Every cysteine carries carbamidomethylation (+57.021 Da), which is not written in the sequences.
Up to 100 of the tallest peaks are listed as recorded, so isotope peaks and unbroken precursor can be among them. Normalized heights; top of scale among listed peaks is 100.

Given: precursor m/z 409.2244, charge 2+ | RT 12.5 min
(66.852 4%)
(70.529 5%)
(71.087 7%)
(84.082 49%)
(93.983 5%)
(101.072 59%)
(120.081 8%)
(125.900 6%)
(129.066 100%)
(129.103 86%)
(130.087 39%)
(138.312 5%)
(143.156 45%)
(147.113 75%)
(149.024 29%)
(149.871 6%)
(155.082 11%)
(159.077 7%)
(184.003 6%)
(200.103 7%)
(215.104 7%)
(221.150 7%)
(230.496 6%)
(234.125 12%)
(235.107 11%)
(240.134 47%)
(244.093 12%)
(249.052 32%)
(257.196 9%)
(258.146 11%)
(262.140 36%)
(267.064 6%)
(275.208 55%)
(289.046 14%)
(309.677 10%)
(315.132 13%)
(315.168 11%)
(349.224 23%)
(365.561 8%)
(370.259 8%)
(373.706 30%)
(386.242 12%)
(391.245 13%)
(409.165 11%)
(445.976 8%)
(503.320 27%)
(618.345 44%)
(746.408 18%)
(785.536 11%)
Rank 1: AGADVEKK
Confidence in the match: 0.99
Mods: none | Calculated mass: 816.4341 Da | Share of listed intensity explained: 66% | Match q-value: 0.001 | Source protein: Urocanate hydratase (Uroc1, D3ZIC2) | Position in protein: 414-421 | Stretches of unproven order: V5-E6
Ions assigned:
m/z 84.082: imm. K-17
m/z 101.072: a2
m/z 129.066: b2
m/z 129.103: y1-18
m/z 130.087: y1-17
m/z 147.113: y1
m/z 200.103: b3
m/z 215.104: int(DV)
m/z 240.134: int(EK-18)
m/z 244.093: int(GAD)
m/z 257.196: y2-18
m/z 258.146: int(EK)
m/z 275.208: y2
m/z 309.677: y5(2+)
m/z 315.132: b4
m/z 373.706: y7(2+)
m/z 386.242: y3-18
m/z 503.320: y4
m/z 618.345: y5
m/z 746.408: y7

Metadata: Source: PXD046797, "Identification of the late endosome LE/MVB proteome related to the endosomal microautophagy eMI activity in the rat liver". This one is from Rattus norvegicus. Recorded for this sample: material: liver subcellular fraction; extract: co-immunoprecipitation. The digest was prepared with trypsin.